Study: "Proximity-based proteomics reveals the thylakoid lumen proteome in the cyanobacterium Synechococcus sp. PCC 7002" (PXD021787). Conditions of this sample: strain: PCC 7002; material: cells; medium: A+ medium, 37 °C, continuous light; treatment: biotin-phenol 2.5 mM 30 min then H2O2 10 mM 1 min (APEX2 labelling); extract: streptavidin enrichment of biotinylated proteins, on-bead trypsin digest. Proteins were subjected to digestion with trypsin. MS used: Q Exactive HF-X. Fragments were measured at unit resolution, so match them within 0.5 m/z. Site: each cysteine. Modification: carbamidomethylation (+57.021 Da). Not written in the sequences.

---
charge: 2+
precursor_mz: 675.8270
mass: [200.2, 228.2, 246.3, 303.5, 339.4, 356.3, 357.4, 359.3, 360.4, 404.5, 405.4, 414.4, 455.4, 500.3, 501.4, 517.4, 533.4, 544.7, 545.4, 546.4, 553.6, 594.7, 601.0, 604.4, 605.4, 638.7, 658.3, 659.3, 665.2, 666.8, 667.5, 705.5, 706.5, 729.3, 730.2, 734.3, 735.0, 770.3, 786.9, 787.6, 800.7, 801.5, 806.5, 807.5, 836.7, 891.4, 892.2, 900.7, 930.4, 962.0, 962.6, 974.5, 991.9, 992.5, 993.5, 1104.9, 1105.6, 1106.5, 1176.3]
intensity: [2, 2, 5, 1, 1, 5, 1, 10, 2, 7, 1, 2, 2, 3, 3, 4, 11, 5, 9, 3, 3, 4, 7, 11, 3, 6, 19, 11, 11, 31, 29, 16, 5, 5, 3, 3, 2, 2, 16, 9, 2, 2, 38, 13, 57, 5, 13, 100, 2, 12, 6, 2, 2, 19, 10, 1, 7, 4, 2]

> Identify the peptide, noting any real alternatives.
MNLWTTAETQR - near certain, 99%

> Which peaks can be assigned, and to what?
228.2 b(2)-H2O; 246.3 b(2); 359.3 b(3); 360.4 b(3) isotope; 404.5 y(3); 405.4 y(3) isotope; 517.4 a(4); 533.4 y(4); 545.4 b(4); 546.4 b(4) isotope; 553.6 y(9)++; 604.4 y(5); 605.4 y(5) isotope; 666.8 prec-H2O++; 705.5 y(6); 706.5 y(6) isotope; 729.3 b(6)-H2O; 730.2 b(6)-H2O isotope; 801.5 b(7)-NH3; 806.5 y(7); 807.5 y(7) isotope; 992.5 y(8); 993.5 y(8) isotope; 1105.6 y(9); 1106.5 y(9) isotope

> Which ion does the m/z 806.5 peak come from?
m/z 806.5 is labelled y(7), which refers to the last 7 residues (TTAETQR), charge 1+.

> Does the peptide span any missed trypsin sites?
Zero missed sites.